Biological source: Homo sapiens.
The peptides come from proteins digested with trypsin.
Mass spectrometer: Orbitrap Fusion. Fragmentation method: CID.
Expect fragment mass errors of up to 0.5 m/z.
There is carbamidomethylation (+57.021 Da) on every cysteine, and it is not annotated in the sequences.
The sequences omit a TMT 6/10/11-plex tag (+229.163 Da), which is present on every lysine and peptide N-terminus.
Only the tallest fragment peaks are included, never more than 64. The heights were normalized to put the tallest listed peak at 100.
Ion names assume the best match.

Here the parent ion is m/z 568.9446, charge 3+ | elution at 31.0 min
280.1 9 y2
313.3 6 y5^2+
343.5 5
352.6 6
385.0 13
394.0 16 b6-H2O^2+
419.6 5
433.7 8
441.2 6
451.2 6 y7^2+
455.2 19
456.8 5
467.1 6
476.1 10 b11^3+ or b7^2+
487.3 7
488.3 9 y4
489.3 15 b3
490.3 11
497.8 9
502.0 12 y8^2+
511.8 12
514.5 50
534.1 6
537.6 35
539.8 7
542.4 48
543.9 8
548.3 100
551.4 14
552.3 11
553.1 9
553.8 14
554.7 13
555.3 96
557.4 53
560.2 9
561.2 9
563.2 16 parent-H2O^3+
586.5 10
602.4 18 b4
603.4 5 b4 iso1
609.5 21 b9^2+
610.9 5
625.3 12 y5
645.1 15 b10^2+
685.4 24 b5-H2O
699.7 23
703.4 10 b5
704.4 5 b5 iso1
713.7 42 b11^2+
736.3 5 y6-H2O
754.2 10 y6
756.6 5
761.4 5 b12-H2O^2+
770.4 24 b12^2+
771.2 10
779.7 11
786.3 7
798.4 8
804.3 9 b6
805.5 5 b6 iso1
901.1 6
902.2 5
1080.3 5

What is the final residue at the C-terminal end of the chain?
M = methionine.

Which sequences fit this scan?
TGTITTFEHAHNM(+15.99)
Match confidence: confident